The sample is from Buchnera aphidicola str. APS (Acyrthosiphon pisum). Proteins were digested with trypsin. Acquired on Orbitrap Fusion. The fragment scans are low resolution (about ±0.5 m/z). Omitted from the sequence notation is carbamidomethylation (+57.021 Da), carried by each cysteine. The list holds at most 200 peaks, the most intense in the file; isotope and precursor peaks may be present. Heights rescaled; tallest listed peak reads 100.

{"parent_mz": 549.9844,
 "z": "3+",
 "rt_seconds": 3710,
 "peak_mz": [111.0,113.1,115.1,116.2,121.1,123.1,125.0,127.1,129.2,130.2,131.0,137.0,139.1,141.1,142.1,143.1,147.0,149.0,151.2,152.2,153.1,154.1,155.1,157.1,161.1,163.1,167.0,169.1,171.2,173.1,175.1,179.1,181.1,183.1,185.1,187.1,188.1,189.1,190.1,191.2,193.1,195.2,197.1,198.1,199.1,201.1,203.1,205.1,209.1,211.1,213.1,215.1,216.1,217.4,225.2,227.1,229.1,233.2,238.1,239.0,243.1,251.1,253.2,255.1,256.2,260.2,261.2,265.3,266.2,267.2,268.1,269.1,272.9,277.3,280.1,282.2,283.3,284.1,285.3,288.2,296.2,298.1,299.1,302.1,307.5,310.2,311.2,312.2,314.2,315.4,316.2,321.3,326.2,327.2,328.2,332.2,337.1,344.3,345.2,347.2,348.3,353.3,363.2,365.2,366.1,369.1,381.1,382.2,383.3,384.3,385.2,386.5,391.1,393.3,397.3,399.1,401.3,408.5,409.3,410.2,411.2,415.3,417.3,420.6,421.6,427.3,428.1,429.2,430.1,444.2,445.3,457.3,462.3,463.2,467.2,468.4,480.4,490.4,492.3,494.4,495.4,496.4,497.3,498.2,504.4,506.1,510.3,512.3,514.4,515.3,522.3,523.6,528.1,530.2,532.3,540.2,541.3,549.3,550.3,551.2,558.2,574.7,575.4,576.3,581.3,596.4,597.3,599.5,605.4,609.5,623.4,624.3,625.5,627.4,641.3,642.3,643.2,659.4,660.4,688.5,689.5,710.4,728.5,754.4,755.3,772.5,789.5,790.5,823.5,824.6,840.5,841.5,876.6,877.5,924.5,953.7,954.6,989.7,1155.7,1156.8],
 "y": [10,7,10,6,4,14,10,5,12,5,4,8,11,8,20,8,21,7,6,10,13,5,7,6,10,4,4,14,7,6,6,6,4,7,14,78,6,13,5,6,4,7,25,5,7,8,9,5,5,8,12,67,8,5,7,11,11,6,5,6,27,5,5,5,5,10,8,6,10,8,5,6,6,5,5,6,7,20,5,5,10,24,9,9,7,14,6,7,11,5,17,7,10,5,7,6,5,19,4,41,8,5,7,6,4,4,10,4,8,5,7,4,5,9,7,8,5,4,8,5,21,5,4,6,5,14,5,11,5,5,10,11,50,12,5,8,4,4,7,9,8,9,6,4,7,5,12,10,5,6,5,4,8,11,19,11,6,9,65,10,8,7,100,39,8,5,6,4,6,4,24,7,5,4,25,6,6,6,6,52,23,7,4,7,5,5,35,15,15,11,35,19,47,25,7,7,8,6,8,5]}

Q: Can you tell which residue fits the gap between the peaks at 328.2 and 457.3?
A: The distance between the peaks is 129.1, which fits the residue mass of glutamate (E), 129.0.

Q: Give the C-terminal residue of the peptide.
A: K = lysine.

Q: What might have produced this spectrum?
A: LTLETTLSTIIDSLK, probability 99%

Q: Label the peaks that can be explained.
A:
| m/z | ion |
|---|---|
| 147.0 | y1 |
| 187.1 | a2 |
| 197.1 | b2-H2O |
| 215.1 | b2 |
| 260.2 | y2 |
| 310.2 | b3-H2O |
| 328.2 | b3 |
| 347.2 | y3 |
| 445.3 | y4-NH3 |
| 457.3 | b4 |
| 462.3 | y4 |
| 463.2 | y4 isotope |
| 575.4 | y5 |
| 576.3 | y5 isotope |
| 641.3 | b6-H2O |
| 642.3 | b6-H2O isotope |
| 659.4 | b6 |
| 688.5 | y6 |
| 689.5 | y6 isotope |
| 789.5 | y7 |
| 790.5 | y7 isotope |
| 876.6 | y8 |
| 877.5 | y8 isotope |
| 989.7 | y9 |

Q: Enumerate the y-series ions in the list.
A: y1, y2, y3, y4, y5, y6, y7, y8 and y9.

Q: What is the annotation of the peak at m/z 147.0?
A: At m/z 147.0 the ion is y1, which denotes the last residue (K), charge 1+.